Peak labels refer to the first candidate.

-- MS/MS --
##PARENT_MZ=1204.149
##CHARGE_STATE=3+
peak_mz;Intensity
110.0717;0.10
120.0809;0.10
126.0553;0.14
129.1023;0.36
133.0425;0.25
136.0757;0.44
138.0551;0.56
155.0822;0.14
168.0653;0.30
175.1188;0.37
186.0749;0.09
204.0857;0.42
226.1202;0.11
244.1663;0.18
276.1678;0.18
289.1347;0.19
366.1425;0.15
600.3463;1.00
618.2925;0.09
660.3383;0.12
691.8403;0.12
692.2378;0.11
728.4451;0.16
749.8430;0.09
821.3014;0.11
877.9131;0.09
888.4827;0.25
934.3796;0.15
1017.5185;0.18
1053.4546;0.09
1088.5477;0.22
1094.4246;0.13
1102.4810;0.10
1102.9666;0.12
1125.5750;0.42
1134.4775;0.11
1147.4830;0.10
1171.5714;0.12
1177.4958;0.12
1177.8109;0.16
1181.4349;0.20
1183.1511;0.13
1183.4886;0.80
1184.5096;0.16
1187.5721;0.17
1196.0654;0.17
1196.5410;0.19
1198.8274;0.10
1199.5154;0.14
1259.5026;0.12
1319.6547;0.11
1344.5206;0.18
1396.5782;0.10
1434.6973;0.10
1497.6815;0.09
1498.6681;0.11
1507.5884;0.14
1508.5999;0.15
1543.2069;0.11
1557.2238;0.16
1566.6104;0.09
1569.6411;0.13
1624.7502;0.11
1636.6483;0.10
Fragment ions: y1 at 175.1188 | y2 at 276.1678 | y5 at 600.3463 | y6 at 728.4451 | y7 at 888.4827 | y8 at 1017.5185 | y9 at 1088.5477 | b2 at 289.1347 | b5 at 692.2378 | b6 at 821.3014 | b7 at 934.3796 | b8 at 1094.4246 | b9 at 1181.4349 | b10 at 1344.5206 | b11 at 1507.5884 | y10-H2O at 1171.5714 | y24-H2O++ at 1508.5999 | Imm-C(cam) at 133.0425 | Imm-Y at 136.0757
Best hit: KC[Carbamidomethyl]QC[Carbamidomethyl]DELC[Carbamidomethyl]SYYQSC[Carbamidomethyl]C[Carbamidomethyl]TDYTAEC[Carbamidomethyl]KPQVTR, probability 99%
Calculated mass: 3609.4397 Da
Matched intensity: 37%
Protein match: Vitronectin (VTN, P04004)
Protein's organism: Homo sapiens
Observed mass: 3609.425 Da
Residues the ladder does not order: K1-C2, Q3-D5, Q12-T19, P24-V26

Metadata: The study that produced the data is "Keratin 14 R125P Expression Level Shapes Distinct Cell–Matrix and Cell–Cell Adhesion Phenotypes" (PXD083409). The sample was taken from Homo sapiens. The sample: material: integrin adhesion complexes from keratinocytes; time: 72 h culture; extract: DTBP-crosslinked integrin adhesion complex isolation, in-gel trypsin digestion. The proteins underwent trypsin digestion. Instrument used: Q Exactive HF.